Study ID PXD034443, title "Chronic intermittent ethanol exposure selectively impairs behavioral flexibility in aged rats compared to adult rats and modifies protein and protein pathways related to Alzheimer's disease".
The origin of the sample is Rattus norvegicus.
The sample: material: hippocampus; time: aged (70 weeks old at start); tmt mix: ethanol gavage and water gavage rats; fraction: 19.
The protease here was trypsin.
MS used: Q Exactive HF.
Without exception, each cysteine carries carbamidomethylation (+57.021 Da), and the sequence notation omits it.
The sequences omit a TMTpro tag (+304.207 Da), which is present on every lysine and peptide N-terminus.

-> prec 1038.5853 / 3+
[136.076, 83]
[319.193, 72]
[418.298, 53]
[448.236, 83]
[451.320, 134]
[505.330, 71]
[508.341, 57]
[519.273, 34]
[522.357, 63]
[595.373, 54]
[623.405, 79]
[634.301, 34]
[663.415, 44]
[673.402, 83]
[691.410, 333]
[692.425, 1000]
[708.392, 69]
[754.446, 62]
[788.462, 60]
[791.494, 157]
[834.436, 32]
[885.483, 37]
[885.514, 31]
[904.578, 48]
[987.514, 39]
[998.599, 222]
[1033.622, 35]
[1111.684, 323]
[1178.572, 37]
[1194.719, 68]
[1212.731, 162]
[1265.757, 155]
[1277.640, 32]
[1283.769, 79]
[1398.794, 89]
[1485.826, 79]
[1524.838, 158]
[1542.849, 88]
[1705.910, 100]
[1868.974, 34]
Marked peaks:
imm(Y): 136.076
b1: 418.298
y1: 451.320
b2: 505.330
y2: 508.341
y3: 595.373
a3: 663.415
b3-18: 673.402
b3: 691.410
y4: 692.425
b4: 788.462
y5: 791.494
b5: 885.514
y6: 904.578
b6: 998.599
y7: 1033.622
b7: 1111.684
b8-18: 1194.719
b8: 1212.731
b9-18: 1265.757
b9: 1283.769
b10: 1398.794
b11: 1485.826
b12-18: 1524.838
b12: 1542.849
b13: 1705.910
b14: 1868.974
Candidate peptides:
* LSWPPLLTADSGYYVLELVPSGK (99%)
Mods: only the fixed ones
Formula: C135[13C]14H231N27[15N]4O40
Theoretical neutral mass: 3112.7346 Da
Mass error: -0.2 ppm
Matched intensity: 85%
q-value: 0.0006
Source protein: von Willebrand factor A domain-containing protein 1 (Vwa1, Q642A6)
Protein's organism: Rattus norvegicus
Precursor neutral mass: 3112.734 Da
Order not shown by the fragments: V15-L16